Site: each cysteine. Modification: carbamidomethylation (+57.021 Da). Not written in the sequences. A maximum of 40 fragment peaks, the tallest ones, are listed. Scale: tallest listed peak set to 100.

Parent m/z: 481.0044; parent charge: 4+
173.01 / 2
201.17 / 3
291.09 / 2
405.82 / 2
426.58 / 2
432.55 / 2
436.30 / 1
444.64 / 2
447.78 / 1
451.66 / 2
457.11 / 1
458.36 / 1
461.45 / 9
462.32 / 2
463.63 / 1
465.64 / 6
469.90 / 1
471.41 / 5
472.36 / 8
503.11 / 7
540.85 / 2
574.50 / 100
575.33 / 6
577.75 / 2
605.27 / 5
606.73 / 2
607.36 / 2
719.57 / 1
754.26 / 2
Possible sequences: unassigned
Measured neutral mass: 1919.988 Da

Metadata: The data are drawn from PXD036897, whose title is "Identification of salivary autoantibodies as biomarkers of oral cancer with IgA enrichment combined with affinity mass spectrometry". The biological material was derived from Homo sapiens. Recorded for this sample: run type: fraction series; strain: OECM-1 and SCC4 cell lysate (mixed); material: antigens immunoprecipitated with salivary IgA; treatment: pull-down with pooled salivary IgA (peptide M beads); extract: SDS-PAGE in-gel tryptic digest; fraction: gel slice 04. The protease here was trypsin. Fragmentation: CID; instrument: LTQ Orbitrap XL. Fragment tolerance: 0.5 m/z.